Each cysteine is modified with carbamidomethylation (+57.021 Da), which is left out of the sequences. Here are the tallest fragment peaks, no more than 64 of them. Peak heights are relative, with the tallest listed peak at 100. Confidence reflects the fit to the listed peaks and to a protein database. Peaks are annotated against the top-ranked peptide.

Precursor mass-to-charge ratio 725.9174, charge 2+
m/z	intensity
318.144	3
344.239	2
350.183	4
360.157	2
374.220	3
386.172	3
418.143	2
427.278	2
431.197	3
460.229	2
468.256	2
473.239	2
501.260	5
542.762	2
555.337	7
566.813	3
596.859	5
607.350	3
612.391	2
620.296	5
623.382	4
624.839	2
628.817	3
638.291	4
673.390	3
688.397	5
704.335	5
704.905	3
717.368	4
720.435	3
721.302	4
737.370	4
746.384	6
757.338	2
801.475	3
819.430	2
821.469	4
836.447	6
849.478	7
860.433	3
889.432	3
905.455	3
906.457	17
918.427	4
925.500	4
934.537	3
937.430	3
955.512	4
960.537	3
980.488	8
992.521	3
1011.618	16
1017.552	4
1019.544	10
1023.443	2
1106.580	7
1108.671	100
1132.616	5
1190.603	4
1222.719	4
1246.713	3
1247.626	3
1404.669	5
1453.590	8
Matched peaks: no ion series assigned
Matches: no confident match

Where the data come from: Taxon: Phytophthora nicotianae. enzyme=trypsin. MS used: timsTOF Pro.